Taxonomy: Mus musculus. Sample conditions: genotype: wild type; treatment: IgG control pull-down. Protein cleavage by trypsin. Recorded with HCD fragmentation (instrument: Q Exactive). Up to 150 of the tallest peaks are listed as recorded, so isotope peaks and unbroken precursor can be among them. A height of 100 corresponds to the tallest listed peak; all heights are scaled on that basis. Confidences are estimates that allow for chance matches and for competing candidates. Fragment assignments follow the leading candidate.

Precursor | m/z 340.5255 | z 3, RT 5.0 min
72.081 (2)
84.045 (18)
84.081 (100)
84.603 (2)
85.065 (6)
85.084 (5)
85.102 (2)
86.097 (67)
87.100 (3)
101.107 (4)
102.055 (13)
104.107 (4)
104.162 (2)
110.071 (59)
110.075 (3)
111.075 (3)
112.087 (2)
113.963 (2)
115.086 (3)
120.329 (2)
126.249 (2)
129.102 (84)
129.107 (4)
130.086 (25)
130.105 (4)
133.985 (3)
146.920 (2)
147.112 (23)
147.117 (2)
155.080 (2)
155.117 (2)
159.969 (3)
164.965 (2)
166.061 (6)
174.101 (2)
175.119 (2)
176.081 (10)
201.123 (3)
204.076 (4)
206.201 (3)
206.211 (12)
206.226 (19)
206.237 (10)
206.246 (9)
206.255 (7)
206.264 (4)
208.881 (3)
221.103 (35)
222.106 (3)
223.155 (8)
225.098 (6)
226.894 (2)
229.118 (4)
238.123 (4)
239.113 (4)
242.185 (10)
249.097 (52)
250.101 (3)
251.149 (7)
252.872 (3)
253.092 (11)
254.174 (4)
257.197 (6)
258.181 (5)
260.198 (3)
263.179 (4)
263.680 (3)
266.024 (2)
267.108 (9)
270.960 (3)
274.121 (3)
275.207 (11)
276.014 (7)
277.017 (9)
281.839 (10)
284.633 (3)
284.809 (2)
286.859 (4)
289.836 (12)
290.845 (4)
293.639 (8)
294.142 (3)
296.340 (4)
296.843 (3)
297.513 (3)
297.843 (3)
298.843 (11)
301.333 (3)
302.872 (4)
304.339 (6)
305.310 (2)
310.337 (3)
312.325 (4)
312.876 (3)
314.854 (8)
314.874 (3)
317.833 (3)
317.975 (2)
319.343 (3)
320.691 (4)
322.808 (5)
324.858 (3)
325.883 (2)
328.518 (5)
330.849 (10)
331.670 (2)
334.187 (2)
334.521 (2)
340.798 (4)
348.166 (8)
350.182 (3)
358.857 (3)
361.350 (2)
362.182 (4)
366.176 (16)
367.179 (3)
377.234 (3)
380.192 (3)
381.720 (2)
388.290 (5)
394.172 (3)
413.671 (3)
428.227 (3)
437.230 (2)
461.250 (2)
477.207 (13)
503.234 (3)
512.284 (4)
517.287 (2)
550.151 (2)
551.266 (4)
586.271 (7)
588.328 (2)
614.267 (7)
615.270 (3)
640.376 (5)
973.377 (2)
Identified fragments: y1 147.112; y2 275.207; y3 388.290; y4(2+) 263.179; y5 640.376; y5(2+) 320.691; y6(2+) 377.234; y7(3+) 297.513; b2 267.108; b3 380.192; b7(2+) 437.230; y1-H2O 129.102; y1-NH3 130.086; y2-H2O 257.197; y2-NH3 258.181; b2-H2O 249.097; b3-H2O 362.182; b4-H2O 477.207; b5-H2O 614.267; b7-H2O(2+) 428.227; a1 102.055; a2 239.113; parent-H2O(3+) 334.521; int(HID) 366.176; int(HIDH) 503.234; imm. E-H2O 84.045; imm. K-NH3 84.081; imm. L/I 86.097; imm. K 101.107; imm. H 110.071; imm. K-NH3 iso1 85.084; imm. L/I iso1 87.100; imm. H iso1 111.075; y1-H2O iso1 130.105; b2-H2O iso1 250.101; y4(2+) iso1 263.680; int(HID) iso1 367.179; b5-H2O iso1 615.270
Call: EHIDHIKK
Estimated confidence: near certain, 99%
Chemical formula: C45H74N14O13 | Mass error: -1.3 ppm | Bond coverage: 7 of 7 | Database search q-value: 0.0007 | Protein: Caveolae-associated protein 4 (Cavin4, A2AMM0) | Location: 192-199 | Order not shown by the fragments: none